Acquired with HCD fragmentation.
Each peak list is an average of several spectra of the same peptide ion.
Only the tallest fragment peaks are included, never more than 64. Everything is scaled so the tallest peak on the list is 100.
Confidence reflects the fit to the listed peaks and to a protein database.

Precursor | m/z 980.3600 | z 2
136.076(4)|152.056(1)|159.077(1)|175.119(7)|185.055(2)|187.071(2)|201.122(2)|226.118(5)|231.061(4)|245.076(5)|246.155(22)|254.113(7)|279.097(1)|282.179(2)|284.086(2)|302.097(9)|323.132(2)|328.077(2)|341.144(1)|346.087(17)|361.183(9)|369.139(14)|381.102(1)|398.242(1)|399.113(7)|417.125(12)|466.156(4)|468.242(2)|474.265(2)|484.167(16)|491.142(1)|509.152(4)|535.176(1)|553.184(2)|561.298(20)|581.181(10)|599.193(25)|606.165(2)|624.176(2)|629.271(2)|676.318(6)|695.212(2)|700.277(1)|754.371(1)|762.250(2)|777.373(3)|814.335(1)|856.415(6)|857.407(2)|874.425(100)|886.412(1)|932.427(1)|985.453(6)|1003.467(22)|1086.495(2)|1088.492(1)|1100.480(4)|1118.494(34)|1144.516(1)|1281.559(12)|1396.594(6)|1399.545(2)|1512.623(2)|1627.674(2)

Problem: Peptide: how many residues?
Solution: 17 residues long.

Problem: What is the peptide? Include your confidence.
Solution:
1) Q[-17.0265]AADDDY[+79.9663]DEPTDSLDAR (0.99)

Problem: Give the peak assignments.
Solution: 175.119 -> y1; 246.155 -> y2; 361.183 -> y3; 474.265 -> y4; 561.298 -> y5; 676.318 -> y6; 777.373 -> y7; 874.425 -> y8; 1003.467 -> y9; 1118.494 -> y10; 254.113 -> b3; 369.139 -> b4; 484.167 -> b5; 599.193 -> b6; 856.415 -> y8-H2O; 985.453 -> y9-H2O; 1100.480 -> y10-H2O; 466.156 -> b5-H2O; 581.181 -> b6-H2O; 226.118 -> a3; 341.144 -> a4; 159.077 -> int. AD-CO; 187.071 -> int. AD; 201.122 -> int. SL; 231.061 -> int. DD; 245.076 -> int. DE; 302.097 -> int. ADD; 346.087 -> int. DDD; 417.125 -> int. ADDD; 629.271 -> int. PTDSLD; 136.076 -> Y immonium; 857.407 -> y8-H2O+i

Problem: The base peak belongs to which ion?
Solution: The peak at m/z 874.425 is assigned to y8, which represents the last 8 residues (PTDSLDAR), charge 1+.

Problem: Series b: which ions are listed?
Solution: b3, b4, b5 and b6.

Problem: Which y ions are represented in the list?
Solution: y1, y2, y3, y4, y5, y6, y7, y8, y9 and y10.

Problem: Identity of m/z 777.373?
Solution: The ion y7 accounts for m/z 777.373: the last 7 residues (TDSLDAR), charge 1+.